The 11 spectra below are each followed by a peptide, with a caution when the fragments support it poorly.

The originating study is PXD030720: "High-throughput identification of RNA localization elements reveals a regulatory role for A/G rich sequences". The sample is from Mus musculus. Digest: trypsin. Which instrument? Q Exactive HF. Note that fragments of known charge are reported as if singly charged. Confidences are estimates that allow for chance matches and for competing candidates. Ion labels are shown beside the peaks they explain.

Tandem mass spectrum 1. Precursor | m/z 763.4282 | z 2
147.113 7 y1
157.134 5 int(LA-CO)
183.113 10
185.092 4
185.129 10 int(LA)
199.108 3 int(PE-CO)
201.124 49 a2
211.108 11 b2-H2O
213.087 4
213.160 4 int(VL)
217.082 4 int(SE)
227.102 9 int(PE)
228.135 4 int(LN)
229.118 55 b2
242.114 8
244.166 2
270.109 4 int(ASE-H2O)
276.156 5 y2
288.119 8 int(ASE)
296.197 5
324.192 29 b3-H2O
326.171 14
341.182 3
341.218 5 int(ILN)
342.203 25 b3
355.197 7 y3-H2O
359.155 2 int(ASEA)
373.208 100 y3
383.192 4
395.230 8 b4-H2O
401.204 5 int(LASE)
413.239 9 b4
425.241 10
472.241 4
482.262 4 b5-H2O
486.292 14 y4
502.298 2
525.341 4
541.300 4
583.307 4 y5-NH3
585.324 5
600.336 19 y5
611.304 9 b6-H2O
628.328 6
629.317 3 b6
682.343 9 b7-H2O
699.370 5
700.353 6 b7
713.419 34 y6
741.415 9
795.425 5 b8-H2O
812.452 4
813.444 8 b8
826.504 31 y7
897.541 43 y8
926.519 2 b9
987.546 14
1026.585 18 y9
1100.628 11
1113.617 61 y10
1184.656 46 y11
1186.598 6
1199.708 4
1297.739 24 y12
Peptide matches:
1. EVLASEAILNIPEK (0.99)
Calculated mass: 1524.8399 Da; Source protein: CWF19-like protein 1 (Cwf19l1, Q8CI33); Position in protein: 491-504; Protein's organism: Mus musculus; Neutral mass: 1524.842 Da

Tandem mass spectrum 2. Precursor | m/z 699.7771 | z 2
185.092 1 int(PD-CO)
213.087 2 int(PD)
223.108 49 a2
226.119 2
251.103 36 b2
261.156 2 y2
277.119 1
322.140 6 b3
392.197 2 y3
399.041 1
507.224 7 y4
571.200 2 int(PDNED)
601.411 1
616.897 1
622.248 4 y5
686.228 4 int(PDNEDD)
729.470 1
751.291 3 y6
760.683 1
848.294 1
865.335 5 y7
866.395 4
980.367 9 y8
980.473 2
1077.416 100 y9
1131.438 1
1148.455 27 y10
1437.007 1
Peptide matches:
1. SYAPDNEDDMNK (0.99)
Calculated mass: 1397.5405 Da; Source protein: Transmembrane 9 superfamily member (Tm9sf5, A2AFI6); Position in protein: 135-146; Protein's organism: Mus musculus; Neutral mass: 1397.540 Da

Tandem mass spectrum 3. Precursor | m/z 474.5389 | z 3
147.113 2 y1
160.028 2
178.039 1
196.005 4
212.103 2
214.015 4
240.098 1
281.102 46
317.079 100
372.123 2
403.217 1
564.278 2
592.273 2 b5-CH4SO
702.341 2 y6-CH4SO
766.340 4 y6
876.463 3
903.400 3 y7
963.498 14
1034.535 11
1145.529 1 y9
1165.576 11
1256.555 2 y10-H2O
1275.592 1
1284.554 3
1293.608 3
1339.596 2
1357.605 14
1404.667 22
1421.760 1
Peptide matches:
1. M(ox)EELHSQEM(ox)QK (0.90)
Calculated mass: 1420.5963 Da; Source protein: Splicing factor, proline- and glutamine-rich (Sfpq, Q8VIJ6); Position in protein: 541-551; Protein's organism: Mus musculus; Neutral mass: 1420.595 Da

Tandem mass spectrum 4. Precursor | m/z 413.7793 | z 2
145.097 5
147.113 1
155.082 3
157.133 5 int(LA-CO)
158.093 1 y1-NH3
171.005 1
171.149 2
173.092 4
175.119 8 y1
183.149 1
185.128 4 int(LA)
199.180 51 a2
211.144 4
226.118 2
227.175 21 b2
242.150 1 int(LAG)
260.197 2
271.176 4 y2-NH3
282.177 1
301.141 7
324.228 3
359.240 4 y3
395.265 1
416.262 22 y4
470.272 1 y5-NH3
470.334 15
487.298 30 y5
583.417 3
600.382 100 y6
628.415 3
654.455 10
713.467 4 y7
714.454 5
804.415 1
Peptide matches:
1. LILAGALR (0.95)
Calculated mass: 825.5436 Da; Neutral mass: 825.544 Da

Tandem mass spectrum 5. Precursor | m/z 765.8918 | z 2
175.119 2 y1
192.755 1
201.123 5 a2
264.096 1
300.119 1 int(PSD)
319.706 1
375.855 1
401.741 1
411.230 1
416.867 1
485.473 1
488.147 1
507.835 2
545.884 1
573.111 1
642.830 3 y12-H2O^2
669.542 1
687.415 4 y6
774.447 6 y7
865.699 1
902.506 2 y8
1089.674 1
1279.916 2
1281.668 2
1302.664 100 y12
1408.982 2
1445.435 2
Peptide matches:
1. DIPSDTQSPVSTKR (0.90)
Calculated mass: 1529.7686 Da; Source protein: Myb-binding protein 1A (Mybbp1a, Q7TPV4); Position in protein: 1157-1170; Protein's organism: Mus musculus; Neutral mass: 1529.769 Da

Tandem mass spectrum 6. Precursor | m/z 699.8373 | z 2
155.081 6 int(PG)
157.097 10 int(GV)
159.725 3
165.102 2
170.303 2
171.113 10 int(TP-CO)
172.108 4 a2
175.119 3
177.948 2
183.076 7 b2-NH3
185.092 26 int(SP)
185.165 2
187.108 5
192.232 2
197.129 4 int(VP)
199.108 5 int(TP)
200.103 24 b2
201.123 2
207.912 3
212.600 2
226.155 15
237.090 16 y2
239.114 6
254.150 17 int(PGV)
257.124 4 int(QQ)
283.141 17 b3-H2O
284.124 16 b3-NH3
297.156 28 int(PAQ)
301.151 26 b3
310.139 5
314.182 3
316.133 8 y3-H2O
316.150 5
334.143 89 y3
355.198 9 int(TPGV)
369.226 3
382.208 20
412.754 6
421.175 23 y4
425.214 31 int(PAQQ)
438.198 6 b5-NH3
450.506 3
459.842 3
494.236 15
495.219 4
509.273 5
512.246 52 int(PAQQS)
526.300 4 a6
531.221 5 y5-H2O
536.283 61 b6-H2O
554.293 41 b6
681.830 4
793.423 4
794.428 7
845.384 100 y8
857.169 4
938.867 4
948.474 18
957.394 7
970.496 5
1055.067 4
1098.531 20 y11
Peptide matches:
1. QATPGVPAQQSPSM (0.90)
Calculated mass: 1397.6609 Da; Source protein: Lysine-specific histone demethylase 1A (Kdm1a, Q6ZQ88); Position in protein: 840-853; Protein's organism: Mus musculus; Neutral mass: 1397.660 Da

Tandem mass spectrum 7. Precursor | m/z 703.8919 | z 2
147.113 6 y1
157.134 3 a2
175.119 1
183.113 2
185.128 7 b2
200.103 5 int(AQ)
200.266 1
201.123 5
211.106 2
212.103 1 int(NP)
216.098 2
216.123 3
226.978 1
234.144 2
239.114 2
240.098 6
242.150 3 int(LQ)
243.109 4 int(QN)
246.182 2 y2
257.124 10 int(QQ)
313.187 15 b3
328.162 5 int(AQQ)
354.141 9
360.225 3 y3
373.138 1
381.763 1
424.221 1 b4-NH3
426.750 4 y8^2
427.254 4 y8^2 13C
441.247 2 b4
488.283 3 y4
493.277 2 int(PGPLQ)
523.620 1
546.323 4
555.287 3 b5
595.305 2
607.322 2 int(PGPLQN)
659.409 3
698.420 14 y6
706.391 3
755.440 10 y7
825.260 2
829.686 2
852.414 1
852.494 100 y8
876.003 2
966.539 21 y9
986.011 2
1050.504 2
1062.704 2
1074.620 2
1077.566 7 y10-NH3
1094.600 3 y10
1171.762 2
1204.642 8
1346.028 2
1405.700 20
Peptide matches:
1. LAQQNPGPLQNVK (0.99)
Calculated mass: 1405.7678 Da; Source protein: T-cell activation inhibitor, mitochondrial (TCAIM, Q66JZ4); Position in protein: 253-265; Protein's organism: Mus musculus; Neutral mass: 1405.769 Da

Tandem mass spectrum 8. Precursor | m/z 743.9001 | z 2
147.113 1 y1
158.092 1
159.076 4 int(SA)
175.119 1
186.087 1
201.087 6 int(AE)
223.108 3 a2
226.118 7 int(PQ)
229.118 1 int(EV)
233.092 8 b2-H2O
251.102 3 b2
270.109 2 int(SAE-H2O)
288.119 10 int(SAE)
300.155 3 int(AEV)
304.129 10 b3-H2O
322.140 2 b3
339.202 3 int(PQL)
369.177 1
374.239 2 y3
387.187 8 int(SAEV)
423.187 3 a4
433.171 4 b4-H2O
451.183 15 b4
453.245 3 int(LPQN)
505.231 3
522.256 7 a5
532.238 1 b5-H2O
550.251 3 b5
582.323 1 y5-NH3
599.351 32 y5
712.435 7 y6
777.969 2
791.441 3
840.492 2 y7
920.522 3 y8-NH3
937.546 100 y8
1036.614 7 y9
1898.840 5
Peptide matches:
1. YSAEVPQLPQNLK (0.99)
Calculated mass: 1485.7827 Da; Source protein: DNA polymerase alpha catalytic subunit (Pola1, P33609); Position in protein: 461-473; Protein's organism: Mus musculus; Neutral mass: 1485.786 Da

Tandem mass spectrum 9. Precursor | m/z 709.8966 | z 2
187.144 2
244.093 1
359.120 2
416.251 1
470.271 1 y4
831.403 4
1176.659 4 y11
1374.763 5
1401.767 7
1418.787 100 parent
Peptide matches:
1. LEAASLAHRPTPR (0.60)
2. something else (0.40)
Neutral mass: 1417.779 Da

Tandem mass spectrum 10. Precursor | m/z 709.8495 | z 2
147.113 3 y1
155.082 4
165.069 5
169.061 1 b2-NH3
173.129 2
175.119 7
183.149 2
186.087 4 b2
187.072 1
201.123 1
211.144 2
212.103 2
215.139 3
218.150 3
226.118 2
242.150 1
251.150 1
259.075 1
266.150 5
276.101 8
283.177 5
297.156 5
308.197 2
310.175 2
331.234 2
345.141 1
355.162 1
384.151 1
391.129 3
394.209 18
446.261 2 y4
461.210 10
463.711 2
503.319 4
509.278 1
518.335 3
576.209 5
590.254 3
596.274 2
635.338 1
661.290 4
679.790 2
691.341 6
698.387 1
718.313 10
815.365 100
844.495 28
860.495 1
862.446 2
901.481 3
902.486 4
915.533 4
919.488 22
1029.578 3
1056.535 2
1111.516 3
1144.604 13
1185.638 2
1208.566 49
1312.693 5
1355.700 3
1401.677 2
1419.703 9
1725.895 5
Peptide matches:
1. GQENSLSWAALDK (0.60)
2. something else (0.40)
Neutral mass: 1417.684 Da

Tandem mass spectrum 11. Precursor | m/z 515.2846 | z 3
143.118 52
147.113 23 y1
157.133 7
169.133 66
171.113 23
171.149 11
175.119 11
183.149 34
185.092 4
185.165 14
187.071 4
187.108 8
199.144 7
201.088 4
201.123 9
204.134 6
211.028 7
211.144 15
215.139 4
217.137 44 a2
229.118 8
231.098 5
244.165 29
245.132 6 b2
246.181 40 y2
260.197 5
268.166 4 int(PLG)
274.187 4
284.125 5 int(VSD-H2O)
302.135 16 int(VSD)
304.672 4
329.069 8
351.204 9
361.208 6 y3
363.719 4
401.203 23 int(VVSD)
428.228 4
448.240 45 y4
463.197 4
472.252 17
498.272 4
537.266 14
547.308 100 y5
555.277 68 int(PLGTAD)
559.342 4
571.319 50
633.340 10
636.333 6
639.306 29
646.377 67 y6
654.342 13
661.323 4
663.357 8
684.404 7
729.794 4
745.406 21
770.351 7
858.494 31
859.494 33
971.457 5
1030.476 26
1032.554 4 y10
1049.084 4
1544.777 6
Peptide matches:
1. LMPLGTADVVVSDVK (0.99)
Calculated mass: 1542.8327 Da; Source protein: Multivesicular body subunit 12A (Mvb12a, Q78HU3); Position in protein: 107-121; Protein's organism: Mus musculus; Neutral mass: 1542.832 Da